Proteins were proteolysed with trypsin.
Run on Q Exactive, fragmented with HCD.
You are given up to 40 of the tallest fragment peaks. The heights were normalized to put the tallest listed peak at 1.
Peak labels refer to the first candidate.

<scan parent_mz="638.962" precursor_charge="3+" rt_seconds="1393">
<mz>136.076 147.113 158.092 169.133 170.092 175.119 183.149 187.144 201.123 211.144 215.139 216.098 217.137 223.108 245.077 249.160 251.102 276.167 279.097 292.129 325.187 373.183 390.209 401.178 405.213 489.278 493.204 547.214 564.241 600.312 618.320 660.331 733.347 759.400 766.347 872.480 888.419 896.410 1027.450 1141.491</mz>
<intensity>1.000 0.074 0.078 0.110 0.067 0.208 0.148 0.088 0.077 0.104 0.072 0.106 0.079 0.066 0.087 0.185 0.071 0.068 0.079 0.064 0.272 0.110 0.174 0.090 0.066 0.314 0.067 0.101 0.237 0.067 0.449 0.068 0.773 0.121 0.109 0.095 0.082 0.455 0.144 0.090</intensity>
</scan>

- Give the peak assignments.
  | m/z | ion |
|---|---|
| 136.076 | imm. Y |
| 733.347 | y6 |
| 896.410 | y7 |
| 618.320 | y5 |
| 489.278 | y4 |
| 325.187 | int. PLN |
| 564.241 | b5 |
| 175.119 | y1 |
| 390.209 | y3 |
| 183.149 | int. PL-CO |
| 1027.450 | y8 |
| 373.183 | y3-NH3 |
| 216.098 | int. SQ |
| 211.144 | int. PL |
| 547.214 | b5-NH3 |
| 401.178 | int. SQNA |
| 1141.491 | y9 |
| 245.077 | int. DE |
| 888.419 | b8 |
| 279.097 | int. YD |
| 158.092 | y1-NH3 |
| 251.102 | b2 |
| 276.167 | y2 |
| 493.204 | b4 |
| 600.312 | y5-H2O |
| 223.108 | a2 |

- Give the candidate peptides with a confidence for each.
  {"YSQNAPLNMYDEVNTR": "99%"}

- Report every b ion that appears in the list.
  b2, b4, b5 and b8.